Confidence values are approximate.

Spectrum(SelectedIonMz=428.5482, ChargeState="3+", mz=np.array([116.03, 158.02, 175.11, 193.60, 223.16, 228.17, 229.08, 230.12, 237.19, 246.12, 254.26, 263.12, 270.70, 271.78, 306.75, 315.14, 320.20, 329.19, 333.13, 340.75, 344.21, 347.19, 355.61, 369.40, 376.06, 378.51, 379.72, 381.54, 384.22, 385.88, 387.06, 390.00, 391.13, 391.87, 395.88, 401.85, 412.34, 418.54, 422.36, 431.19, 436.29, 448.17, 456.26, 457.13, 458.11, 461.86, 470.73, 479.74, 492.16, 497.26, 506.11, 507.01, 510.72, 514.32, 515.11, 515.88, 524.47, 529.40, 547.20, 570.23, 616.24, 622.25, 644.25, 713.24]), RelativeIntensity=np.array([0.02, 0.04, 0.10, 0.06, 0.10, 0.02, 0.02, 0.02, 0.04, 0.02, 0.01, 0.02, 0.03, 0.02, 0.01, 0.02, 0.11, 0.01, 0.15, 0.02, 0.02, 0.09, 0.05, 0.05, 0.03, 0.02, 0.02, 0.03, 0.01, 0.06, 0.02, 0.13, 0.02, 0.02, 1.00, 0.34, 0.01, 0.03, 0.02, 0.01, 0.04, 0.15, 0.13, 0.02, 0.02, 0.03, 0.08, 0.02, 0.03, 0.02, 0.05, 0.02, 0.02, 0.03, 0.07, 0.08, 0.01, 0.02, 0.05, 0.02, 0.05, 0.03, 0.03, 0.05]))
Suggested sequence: [TMT6plex]-RSPS[Phospho]VDSAR
Estimated confidence: 95%
Not ruled out: [TMT6plex]-RS[Phospho]PSVDSAR (5%)
Modifications: a TMT 6/10/11-plex tag on the N-terminus and phosphorylation on S4
Formula: C46[13C]4H88N16[15N]O20P
Calculated mass: 1282.6234 Da
Mass error: -0.5 ppm
Matched intensity: 51%
Order taken from the database: S2-S4
Ion assignments (top candidate): [(175.11, "y1+"), (193.60, "b1++"), (246.12, "y2+"), (315.14, "y3-H2O+"), (320.20, "b4-H3PO4++"), (333.13, "y3+"), (395.88, "parent-H3PO4+++"), (448.17, "y4+"), (456.26, "b2-NH3+"), (457.13, "b2-NH3+ isotope"), (470.73, "b7-H3PO4++"), (547.20, "y5+"), (616.24, "y6-H3PO4+"), (713.24, "y7-H3PO4+")]

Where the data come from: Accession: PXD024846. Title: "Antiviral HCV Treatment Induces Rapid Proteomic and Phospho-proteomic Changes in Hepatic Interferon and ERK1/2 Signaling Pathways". The origin of the sample is Homo sapiens. Sample details: material: liver biopsy; clinical group: chronic hepatitis C virus infection; treatment: before and after direct-acting antiviral therapy mixed in TMT plex. Which instrument? Orbitrap Fusion. MS2 resolution: low (0.5 m/z tolerance).